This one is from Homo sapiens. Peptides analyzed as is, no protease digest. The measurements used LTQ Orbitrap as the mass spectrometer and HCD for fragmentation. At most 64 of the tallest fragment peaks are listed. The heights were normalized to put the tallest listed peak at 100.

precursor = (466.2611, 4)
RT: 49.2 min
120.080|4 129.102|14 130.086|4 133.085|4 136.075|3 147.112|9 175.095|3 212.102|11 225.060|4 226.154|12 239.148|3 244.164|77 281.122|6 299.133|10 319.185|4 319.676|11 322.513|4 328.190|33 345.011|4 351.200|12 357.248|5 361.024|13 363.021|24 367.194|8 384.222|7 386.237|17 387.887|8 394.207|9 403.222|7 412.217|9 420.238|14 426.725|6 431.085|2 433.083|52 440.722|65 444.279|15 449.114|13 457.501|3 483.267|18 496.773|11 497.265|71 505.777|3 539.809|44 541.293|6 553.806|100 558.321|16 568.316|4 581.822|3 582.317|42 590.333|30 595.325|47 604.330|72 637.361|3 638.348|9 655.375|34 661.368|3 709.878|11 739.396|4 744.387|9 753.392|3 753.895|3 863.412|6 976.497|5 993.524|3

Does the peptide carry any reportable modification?
Nope.

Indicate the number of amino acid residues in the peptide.
Number of residues: 15.

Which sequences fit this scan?
FRQRYEILTPNSIPK, high

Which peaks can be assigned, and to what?
553.806 b8++, 244.164 y2, 604.330 b9++, 497.265 b7++, 440.722 b6++, 595.325 b9-H2O++, 655.375 y6, 328.190 y6++, 558.321 y5, 444.279 y4, 129.102 y1-H2O, 226.154 y2-H2O, 212.102 internal PN, 319.676 y6-NH3++, 709.878 b11++, 299.133 internal PNS, 744.387 b12-H2O++, 412.217 internal PNSI, 638.348 y6-NH3, 147.112 y1, 367.194 b5-H2O++, 403.222 b9+++, 281.122 internal PNS-H2O, 541.293 y5-NH3, 863.412 b6-NH3, 357.248 y3, 976.497 b7-NH3, 130.086 y1-NH3, 739.396 y7-NH3, 319.185 y6-H2O++, 120.080 imm(F), 637.361 y6-H2O, 753.895 b12++ 13C, 136.075 imm(Y), 993.524 b7, 753.392 b12++

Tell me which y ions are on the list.
y1, y2, y3, y4, y5 and y6.